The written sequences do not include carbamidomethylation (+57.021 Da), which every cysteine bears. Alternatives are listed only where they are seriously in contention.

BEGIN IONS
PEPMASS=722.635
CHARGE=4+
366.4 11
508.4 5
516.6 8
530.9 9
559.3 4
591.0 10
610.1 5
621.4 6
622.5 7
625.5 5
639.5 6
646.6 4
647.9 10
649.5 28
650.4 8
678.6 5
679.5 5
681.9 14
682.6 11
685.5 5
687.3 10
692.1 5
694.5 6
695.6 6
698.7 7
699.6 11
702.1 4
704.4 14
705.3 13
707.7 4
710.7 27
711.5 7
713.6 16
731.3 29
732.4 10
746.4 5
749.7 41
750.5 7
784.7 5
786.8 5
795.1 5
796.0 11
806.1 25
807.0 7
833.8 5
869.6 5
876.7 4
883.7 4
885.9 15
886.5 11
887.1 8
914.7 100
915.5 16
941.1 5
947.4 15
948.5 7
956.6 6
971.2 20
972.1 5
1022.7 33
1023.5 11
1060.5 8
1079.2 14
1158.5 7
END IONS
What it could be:
1. IKGGDVDDFLGCITVPIKDLPSTGIEK - good
Formula: C128H211N31O42S | Theoretical neutral mass: 2886.5049 Da | Cleavages seen: 9 of 26 | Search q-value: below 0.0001 | Residues the ladder does not order: I1-D7, D8-F9, T14-V15, P16-D19, P21-K27
Ion assignments: y(7) 731.3, y(7)^2 366.4, y(12)^2 649.5, y(14)^2 749.7, y(15)^2 806.1, y(16)^2 885.9, y(16)^3 591.0, y(17)^2 914.7, y(18)^2 971.2, y(18)^3 647.9, b(7) 685.5, b(9) 947.4, b(10) 1060.5, b(10)^2 530.9, b(11)^2 559.3, b(15)^2 796.0, b(19)^2 1022.7, b(20)^2 1079.2, y(7) 13C 732.4, b(9) 13C 948.5

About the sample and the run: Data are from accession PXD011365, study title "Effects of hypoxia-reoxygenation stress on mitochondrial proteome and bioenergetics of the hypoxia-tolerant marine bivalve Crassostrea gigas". Sample organism: Magallana gigas. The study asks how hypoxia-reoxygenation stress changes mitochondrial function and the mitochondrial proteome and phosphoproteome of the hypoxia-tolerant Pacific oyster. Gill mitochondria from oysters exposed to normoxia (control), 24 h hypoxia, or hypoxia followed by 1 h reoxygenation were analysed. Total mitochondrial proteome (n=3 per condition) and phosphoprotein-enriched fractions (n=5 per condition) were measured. Experimental condition: material: gill mitochondria; extract: phosphoprotein-enriched mitochondrial proteins. For digestion, trypsin was used. Fragment tolerance: 0.5 m/z.